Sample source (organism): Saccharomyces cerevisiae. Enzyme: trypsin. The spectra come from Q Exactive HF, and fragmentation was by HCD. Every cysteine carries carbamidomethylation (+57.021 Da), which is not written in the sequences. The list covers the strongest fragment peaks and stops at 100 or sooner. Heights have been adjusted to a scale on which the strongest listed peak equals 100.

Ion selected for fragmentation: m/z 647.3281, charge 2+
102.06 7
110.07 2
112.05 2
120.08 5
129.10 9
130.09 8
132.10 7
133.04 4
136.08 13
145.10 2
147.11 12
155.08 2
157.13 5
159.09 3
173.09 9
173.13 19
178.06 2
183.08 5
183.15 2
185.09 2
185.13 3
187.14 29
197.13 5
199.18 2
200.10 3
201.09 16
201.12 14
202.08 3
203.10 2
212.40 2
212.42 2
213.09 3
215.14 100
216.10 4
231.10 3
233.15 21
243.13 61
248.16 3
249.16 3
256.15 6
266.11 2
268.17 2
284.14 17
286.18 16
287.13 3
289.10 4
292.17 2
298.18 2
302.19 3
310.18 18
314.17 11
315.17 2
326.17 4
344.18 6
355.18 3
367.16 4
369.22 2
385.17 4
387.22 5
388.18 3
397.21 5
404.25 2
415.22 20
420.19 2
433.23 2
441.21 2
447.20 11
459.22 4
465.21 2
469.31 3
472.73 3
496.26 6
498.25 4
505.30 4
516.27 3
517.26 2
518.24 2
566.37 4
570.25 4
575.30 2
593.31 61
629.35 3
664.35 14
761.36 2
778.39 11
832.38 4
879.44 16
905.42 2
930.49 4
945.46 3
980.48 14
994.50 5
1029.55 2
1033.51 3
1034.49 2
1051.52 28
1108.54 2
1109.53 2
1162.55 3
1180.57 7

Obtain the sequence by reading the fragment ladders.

The precursor's neutral mass is 1292.642 Da, given m/z 647.3281 and charge 2+.

From a start of water plus a proton (19.018), the y ions read from the C-terminal end:
y1 147.11: +128.09 = K
y2 310.18: +163.07 = Y
y3 496.26: +186.08 = W
y4 593.31: +97.05 = P
y5 664.35: +71.04 = A
y6 778.39: +114.04 = N
y7 879.44: +101.05 = T
y8 980.48: +101.04 = T
y9 1051.52: +71.04 = A
y10 1180.57: +129.05 = E
MH+ exceeds the last y ion by 113.08, corresponding to L/I

b ladder (N-terminus first), start = proton (1.007):
b2 243.13: +242.12 = tentatively E + L/I, or K + N, order unknown
b3 314.17: +71.04 = A
b4 415.22: +101.05 = T
b5 516.27: +101.05 = T

It matches IEATTNAPWYK, which is 1292.640 Da by calculation. These steps cannot tell L from I.

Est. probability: 99%
What each peak is: 102.06 E immonium, 129.10 y1-H2O, 130.09 y1-NH3, 136.08 Y immonium, 145.10 int AT-CO, 147.11 y1, 155.08 int AT-H2O, 159.09 W immonium, 173.09 int AT, 183.08 int EA-H2O, 185.09 int TT-H2O, 201.09 int EA, 203.10 int TT, 215.14 a2, 216.10 int TN, 243.13 b2, 284.14 int PW, 286.18 a3, 287.13 int TNA, 292.17 y2-H2O, 310.18 y2, 314.17 b3, 355.18 int APW, 387.22 a4, 388.18 int ATTN, 397.21 b4-H2O, 415.22 b4, 447.20 int PWY, 496.26 y3, 498.25 b5-H2O, 516.27 b5, 517.26 y9-H2O++, 575.30 y4-H2O, 593.31 y4, 664.35 y5, 761.36 y6-NH3, 778.39 y6, 879.44 y7, 980.48 y8, 1033.51 y9-H2O, 1034.49 y9-NH3, 1051.52 y9, 1162.55 y10-H2O, 1180.57 y10